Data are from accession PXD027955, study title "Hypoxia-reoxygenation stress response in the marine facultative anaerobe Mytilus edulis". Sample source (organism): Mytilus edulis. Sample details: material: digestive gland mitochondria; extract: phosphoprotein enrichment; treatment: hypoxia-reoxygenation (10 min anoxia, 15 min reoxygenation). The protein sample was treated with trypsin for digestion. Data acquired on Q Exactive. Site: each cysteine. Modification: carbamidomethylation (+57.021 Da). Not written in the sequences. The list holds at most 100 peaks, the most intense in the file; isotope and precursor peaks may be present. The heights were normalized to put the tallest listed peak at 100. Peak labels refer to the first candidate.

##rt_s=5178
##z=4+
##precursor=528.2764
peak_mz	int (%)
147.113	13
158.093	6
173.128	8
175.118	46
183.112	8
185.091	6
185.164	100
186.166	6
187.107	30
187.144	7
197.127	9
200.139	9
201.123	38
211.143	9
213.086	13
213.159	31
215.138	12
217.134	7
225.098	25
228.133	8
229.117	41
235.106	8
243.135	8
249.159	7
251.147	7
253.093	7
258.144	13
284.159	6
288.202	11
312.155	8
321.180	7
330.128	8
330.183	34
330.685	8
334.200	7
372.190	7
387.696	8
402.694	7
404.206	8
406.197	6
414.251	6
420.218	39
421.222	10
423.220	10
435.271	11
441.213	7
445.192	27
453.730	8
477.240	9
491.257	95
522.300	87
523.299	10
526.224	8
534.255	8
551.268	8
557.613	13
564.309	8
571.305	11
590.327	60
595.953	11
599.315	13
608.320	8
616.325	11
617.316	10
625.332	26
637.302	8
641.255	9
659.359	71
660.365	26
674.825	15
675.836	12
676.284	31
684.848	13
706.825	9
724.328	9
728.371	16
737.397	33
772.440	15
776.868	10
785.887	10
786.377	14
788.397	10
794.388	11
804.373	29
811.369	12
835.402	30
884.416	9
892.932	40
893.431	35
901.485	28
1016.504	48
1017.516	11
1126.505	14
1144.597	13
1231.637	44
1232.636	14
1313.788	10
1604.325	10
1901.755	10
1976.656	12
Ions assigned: a2 at 185.164 | y4 at 522.300 | y5 at 659.359 | y8 at 1016.504 | y1 at 175.118 | y10 at 1231.637 | int ID at 229.117 | y15++ at 892.932 | int ID-CO at 201.123 | y15++ isotope at 893.431 | y5++ at 330.183 | b2 at 213.159 | y14++ at 835.402 | y7 at 901.485 | y5 isotope at 660.365 | int SH at 225.098 | y12++ at 728.371 | y6 at 772.440 | b14-NH3++ at 786.377 | y10 isotope at 1232.636 | y9 at 1144.597 | y11++ at 684.848 | int EI-CO at 215.138 | y3 at 435.271 | y2 at 288.202 | y8 isotope at 1017.516 | y10++ at 616.325 | y4 isotope at 523.299 | y13++ at 785.887 | y13-H2O++ at 776.868 | y15-NH3++ at 884.416 | int EI at 243.135 | int DVD at 330.128 | int SF at 235.106 | y5++ isotope at 330.685 | int IH at 251.147 | y5-H2O++ at 321.180 | y1-NH3 at 158.093 | a2 isotope at 186.166
Call: LVIDVDSHSKDEIHSFIR, probability 0.99
Theoretical neutral mass: 2109.0855 Da | Precursor error: -4.2 ppm | Intensity explained: 53% | Backbone bonds with an ion: 16 of 17 | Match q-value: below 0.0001 | Observed mass: 2109.076 Da